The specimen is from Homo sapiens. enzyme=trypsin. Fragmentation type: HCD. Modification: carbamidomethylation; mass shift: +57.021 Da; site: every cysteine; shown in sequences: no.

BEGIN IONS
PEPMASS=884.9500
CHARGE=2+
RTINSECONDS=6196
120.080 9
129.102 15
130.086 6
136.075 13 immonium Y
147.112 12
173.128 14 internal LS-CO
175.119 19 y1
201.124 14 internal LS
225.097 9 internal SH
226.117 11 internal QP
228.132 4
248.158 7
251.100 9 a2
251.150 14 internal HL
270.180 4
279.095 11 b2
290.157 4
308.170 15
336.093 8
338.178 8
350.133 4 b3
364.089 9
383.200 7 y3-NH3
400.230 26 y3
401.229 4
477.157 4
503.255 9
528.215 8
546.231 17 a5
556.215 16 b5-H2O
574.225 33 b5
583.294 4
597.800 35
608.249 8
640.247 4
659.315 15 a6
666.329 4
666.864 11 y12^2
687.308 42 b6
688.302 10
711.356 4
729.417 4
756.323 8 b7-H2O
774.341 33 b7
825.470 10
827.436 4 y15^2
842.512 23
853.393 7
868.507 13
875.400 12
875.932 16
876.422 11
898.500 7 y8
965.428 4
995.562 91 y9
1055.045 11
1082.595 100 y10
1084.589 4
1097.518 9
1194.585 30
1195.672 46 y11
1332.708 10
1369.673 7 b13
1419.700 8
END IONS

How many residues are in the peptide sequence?
It has 16 residues.

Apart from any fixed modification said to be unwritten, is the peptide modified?
No, none.

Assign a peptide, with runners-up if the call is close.
DYASHLSPGSIIQPQR - 99%

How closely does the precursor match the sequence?
Calc. m/z 884.9525, error -2.8 ppm.